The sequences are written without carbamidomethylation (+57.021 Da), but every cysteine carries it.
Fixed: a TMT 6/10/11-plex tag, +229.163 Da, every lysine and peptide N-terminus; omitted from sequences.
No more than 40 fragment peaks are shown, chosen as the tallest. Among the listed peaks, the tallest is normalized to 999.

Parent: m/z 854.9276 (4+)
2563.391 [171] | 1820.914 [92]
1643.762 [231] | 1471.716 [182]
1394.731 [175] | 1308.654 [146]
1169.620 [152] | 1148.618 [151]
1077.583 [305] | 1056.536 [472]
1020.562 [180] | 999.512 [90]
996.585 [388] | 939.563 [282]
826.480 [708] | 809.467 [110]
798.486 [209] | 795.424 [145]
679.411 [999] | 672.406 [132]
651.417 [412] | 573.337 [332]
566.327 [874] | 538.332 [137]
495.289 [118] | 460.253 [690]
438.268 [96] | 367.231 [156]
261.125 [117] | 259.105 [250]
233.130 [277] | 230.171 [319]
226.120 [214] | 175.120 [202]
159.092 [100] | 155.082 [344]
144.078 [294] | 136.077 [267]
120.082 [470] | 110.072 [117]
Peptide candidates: {"HAGAIFLGPYTSESLGDYCAGPNHVLPTSR": "very high"}
Modified residues: only the fixed ones
Formula: C149[13C]4H231N40[15N]O46S
Theoretical neutral mass: 3415.6822 Da
Share of listed intensity explained: 83%
Bond coverage: 19 of 29
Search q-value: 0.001
Observed mass: 3415.681 Da
Order not fixed by the main ion series: P9-L15, G16-D17, P22-N23, P27-S29
Ion assignments:
175.120: y1
460.253: y4
573.337: y5
672.406: y6
809.467: y7
1020.562: y9
1077.583: y10
1148.618: y11
1308.654: y12
1471.716: y13
1643.762: y15
367.231: b1
438.268: b2
495.289: b3
566.327: b4
679.411: b5
826.480: b6
939.563: b7
996.585: b8
538.332: a4
651.417: a5
798.486: a6
155.082: internal-GP
226.120: internal-AGP
233.130: internal-PY-CO
261.125: internal-PY
110.072: Imm-H
120.082: Imm-F
136.077: Imm-Y
230.171: cleaved tag

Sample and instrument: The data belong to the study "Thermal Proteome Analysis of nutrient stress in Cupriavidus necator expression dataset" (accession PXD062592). Biological source: Cupriavidus necator H16. The proteins were cleaved with trypsin. The spectra were recorded on Q Exactive. Fragment peaks have been charge-reduced to 1+ wherever their charge could be determined.